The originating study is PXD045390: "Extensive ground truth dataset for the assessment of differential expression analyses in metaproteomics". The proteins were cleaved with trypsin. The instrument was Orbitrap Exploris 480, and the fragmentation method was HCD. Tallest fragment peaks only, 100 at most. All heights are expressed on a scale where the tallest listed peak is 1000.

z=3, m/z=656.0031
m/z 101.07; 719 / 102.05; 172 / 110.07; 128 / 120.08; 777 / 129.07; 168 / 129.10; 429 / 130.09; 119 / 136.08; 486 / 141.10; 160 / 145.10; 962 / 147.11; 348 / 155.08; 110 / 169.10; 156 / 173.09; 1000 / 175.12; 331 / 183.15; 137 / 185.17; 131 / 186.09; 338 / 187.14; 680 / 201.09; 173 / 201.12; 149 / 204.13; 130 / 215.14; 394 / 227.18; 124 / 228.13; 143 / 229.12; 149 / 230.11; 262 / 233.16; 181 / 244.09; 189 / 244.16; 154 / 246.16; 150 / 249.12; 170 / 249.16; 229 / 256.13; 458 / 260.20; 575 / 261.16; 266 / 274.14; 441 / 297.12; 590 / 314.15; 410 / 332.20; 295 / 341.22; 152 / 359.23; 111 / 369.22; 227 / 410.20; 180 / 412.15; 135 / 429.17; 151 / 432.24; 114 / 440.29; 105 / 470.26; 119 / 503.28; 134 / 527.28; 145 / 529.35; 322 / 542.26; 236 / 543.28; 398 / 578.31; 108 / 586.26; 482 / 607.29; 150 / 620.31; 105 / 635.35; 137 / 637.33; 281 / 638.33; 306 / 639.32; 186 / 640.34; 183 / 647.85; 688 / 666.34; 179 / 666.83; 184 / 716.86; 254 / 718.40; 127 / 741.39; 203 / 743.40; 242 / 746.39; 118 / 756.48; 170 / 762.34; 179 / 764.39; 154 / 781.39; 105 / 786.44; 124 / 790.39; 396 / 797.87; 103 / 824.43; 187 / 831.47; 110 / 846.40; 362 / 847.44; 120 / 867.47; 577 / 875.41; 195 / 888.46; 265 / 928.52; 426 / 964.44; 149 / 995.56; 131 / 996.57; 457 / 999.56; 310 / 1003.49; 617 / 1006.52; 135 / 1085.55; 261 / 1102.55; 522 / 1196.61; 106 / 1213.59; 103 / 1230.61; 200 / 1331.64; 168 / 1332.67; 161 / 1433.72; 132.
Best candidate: TATLFTTQVDFTHAGDLK (prob. 99%)
Modifications: none | Formula: C88H136N22O29 | Explained intensity: 40% | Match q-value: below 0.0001 | Observed mass: 1964.987 Da
Peak identities: 173.09 -> b2 | 145.10 -> a2 | 120.08 -> imm F | 101.07 -> imm Q | 1003.49 -> y9 | 260.20 -> y2 | 1102.55 -> y10 | 256.13 -> b3-H2O | 274.14 -> b3 | 129.10 -> y1-H2O | 543.28 -> y10-NH3²⁺ | 790.39 -> y14²⁺ | 147.11 -> y1 | 888.46 -> y8 | 716.86 -> y13²⁺ | 369.22 -> b4-H2O | 741.39 -> y7 | 1230.61 -> y11 | 244.09 -> internal AGD | 640.34 -> y6 | 666.34 -> y12²⁺ | 1331.64 -> y12 | 607.29 -> y11-NH3²⁺ | 635.35 -> b6 | 503.28 -> y5 | 110.07 -> imm H | 130.09 -> y1-NH3 | 432.24 -> y4 | 155.08 -> b2-H2O | 781.39 -> y14-H2O²⁺ | 1213.59 -> y11-NH3